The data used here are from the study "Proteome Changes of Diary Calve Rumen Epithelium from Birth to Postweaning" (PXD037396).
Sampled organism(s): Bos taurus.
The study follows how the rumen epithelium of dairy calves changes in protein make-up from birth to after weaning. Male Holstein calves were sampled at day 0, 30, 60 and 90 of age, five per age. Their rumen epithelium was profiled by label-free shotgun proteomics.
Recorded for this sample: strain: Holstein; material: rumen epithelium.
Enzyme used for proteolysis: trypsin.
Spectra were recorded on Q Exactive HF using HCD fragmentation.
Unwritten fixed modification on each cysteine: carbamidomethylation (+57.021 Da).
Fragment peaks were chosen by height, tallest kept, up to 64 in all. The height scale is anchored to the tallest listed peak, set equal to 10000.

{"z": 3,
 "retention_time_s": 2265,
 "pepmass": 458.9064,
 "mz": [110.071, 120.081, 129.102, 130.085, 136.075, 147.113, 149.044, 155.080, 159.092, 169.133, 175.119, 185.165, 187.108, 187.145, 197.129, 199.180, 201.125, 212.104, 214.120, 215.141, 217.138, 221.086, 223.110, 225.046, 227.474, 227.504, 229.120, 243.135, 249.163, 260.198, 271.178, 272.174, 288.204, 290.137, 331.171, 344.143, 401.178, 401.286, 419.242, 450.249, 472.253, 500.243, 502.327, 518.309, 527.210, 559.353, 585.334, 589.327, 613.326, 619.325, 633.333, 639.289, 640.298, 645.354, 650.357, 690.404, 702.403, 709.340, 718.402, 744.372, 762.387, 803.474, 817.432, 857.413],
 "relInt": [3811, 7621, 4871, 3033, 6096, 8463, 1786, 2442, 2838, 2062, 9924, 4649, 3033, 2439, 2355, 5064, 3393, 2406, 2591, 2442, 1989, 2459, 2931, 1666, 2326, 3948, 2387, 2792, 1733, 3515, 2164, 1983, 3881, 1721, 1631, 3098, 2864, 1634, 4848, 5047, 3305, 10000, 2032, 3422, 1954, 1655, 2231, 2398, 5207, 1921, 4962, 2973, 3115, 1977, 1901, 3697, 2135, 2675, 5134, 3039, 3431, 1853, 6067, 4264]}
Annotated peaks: 175.119 y1 +R, 288.204 y2 +L, 419.242 y3 +M, 518.309 y4 +V, 633.333 y5 +D, 762.387 y6 +E, 401.178 b3 +DRE, 500.243 b4 +V, 613.326 b5 +I, 857.413 b7 +ED, 271.178 y2-NH3, 744.372 y6-H2O, 472.253 a4, 585.334 a5, 344.143 int. EDV
First choice: DREVIEDVMLR
Estimated probability: 0.99
Formula: C57H99N17O20S
Theoretical neutral mass: 1373.6973 Da
Explained intensity: 31%
Cleavages seen: 8 of 10
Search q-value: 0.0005
Species: Bos taurus
Order taken from the database: D1-E3